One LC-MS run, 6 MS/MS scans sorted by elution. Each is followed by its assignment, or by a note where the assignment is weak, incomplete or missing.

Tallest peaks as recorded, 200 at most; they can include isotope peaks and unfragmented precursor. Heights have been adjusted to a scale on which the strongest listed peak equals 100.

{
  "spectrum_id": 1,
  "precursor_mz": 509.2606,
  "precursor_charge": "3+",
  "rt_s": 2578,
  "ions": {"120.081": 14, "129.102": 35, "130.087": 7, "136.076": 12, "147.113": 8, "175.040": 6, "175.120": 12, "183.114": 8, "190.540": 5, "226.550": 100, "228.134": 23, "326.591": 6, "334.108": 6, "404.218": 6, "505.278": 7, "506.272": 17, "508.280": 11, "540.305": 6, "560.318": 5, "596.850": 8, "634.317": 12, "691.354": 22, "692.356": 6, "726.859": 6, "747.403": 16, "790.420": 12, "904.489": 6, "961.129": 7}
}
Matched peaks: 120.081: imm. F, 175.120: y1+, 334.108: b3+, 505.278: y4+, 540.305: y9++, 596.850: y10++, 634.317: y5+, 747.403: y6+
Ranked matches: {"ADM(+15.99)LGFKLETQTR": "high, 99%"}

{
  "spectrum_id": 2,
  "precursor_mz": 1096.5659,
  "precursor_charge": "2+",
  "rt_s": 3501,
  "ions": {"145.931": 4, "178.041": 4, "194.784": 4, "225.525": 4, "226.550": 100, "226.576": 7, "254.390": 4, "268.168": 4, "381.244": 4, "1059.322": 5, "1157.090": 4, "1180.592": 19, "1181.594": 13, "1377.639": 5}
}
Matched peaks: 268.168: b3+, 381.244: b4+, 1180.592: y11+, 1181.594: y11+ isotope
Ranked matches: {"VPAIAYGGPSVPPDQPSPESVK": "low, 60%", "something unlisted": "low, 40%"}

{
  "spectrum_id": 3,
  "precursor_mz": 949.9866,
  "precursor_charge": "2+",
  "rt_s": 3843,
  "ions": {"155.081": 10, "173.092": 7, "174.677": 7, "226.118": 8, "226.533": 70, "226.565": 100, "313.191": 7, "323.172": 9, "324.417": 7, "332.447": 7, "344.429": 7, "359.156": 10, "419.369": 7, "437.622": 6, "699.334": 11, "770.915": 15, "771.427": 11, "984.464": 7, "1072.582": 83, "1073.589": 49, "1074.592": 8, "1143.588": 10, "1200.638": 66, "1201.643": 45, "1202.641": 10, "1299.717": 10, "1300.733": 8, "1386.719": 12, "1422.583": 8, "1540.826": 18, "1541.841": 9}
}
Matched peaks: 155.081: b2-H2O+, 173.092: b2+, 226.118: b3-H2O+, 359.156: b4+, 699.334: b8+, 770.915: y16++, 1072.582: y10+, 1073.589: y10+ isotope, 1074.592: y10+ 2nd isotope, 1200.638: y12+, 1201.643: y12+ isotope, 1202.641: y12+ 2nd isotope, 1299.717: y13+, 1386.719: y14+, 1540.826: y16+, 1541.841: y16+ isotope
Ranked matches: {"ATADPGSVGAPMSGVVVEVR": "fairly high, 90%"}

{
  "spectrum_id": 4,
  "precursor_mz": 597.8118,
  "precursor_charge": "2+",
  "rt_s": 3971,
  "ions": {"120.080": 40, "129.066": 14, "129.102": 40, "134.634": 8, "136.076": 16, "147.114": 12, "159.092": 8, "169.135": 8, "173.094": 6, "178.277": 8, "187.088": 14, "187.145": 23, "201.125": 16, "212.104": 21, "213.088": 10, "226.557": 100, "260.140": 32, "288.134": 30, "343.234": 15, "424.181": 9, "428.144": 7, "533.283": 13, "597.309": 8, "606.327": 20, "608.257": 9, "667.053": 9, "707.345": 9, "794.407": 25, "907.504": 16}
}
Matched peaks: 120.080: imm. F, 129.102: y1-H2O+, 147.114: y1+, 159.092: imm. W, 201.125: y2-NH3+, 260.140: a2+, 288.134: b2+, 606.327: y6+, 794.407: y8+
Ranked matches: {"TWLSTPFSGAK": "low, 60%", "TWISTPFSGAK": "very low, 30%"}
Leucine and isoleucine cannot be told apart here.

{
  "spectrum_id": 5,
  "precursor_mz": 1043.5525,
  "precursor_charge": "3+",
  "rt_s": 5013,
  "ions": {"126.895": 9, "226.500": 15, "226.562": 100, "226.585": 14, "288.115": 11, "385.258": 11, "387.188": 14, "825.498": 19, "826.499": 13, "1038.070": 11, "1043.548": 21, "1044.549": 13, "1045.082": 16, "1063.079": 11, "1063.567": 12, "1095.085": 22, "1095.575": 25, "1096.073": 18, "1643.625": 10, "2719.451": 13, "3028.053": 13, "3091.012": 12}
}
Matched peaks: 288.115: b3+, 385.258: y3+, 387.188: b4+, 825.498: y7+, 826.499: y7+ isotope, 1063.079: y21-CH4SO++, 1095.085: y21++
Ranked matches: {"SAEVVQVNLPAATGDM(+15.99)GILANHVPTIEPLR": "low, 60%", "something unlisted": "low, 40%"}

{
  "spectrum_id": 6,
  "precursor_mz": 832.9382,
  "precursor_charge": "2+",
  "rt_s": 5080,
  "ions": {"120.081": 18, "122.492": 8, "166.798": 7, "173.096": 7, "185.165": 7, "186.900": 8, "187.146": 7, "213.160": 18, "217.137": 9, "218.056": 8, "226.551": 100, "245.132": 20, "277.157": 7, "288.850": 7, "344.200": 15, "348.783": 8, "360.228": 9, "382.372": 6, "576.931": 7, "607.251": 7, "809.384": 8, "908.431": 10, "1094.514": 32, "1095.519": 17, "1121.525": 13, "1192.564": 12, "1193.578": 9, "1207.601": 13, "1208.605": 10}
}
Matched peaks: 120.081: imm. F, 185.165: a2+, 213.160: b2+, 360.228: b3+, 1121.525: y9+, 1192.564: y10+
Ranked matches: {"VLFIAVNDEVFENR": "fairly high, 90%"}
Likely co-fragmented peptide: MLVLLGEVGGVEEYR, charge 2, m/z 832.44; its peaks: 245.132: b2+, 344.200: b3+, 809.384: y7+, 1094.514: y10+, 1207.601: y11+

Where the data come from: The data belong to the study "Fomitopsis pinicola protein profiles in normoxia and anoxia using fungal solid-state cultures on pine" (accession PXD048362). In terms of species, the sample is from Fomitopsis pinicola. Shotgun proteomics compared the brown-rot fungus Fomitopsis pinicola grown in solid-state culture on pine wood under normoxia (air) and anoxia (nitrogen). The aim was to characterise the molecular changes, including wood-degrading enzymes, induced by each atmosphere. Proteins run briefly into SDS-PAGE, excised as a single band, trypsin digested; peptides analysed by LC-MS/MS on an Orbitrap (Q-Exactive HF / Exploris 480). Enzymatic digestion was performed using trypsin. The experiment used Orbitrap Exploris 480 as its mass spectrometer.